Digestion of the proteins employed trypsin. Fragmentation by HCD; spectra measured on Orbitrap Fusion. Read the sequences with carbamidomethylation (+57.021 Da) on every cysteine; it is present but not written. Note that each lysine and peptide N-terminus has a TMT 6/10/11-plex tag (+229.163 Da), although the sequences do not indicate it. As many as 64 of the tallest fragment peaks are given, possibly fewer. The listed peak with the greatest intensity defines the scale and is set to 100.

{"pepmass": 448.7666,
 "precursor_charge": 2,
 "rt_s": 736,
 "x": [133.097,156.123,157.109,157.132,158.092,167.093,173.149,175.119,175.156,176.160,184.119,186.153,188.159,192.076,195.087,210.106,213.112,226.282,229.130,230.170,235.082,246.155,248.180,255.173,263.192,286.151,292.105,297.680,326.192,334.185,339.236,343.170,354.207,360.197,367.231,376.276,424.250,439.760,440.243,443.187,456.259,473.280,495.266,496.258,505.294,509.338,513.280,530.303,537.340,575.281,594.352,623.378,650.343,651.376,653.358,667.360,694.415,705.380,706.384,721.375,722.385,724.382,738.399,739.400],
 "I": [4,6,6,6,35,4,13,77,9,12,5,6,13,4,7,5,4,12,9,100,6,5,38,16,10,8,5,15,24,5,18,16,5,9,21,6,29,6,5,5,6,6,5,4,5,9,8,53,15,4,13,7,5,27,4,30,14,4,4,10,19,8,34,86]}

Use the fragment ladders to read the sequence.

Precursor at m/z 448.7666 and 2+, hence neutral mass 895.519 Da.

Starting from water plus a proton (19.018), the y series reads from the C-terminus:
y1 175.119: +156.101 = R
y2 246.155: +71.036 = A
y ion 360.197: +114.042 = a mass that would fit N, or G + G
y ion 473.280: +113.083 = L/I
y ion 530.303: +57.023 = G
Remainder from the last y ion to MH+: 366.22 = H with the terminal +229.16

b-ion ladder, read starting at the N-terminus, from a single proton (1.007):
b1 367.231: +366.224 = H with the terminal +229.16
b2 424.250: +57.019 = G
b3 537.340: +113.090 = L/I
b4 594.352: +57.012 = G
b5 651.376: +57.024 = G
(MH+ - H2O) less the final b ion: 227.14 = a gap (could be A + R, or L/I + N, or Q + V, in either order)

Answer: the peptide is HGLGGAR, with calculated mass 895.519 Da. The steps do not tell L from I, so the letters chosen there are not shown by the ladders.

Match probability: 0.99
What each peak is: 175.12: y1, 246.16: y2, 360.20: y4, 473.28: y5, 530.30: y6, 367.23: b1, 424.25: b2, 537.34: b3, 594.35: b4, 297.68: b4^2+, 651.38: b5, 326.19: b5^2+, 157.11: y1-H2O, 158.09: y1-NH3, 229.13: y2-NH3, 286.15: y3-NH3, 343.17: y4-NH3, 456.26: y5-NH3, 513.28: y6-NH3, 339.24: a1, 509.34: a3, 623.38: a5, 439.76: parent-H2O^2+, 230.17: cleaved tag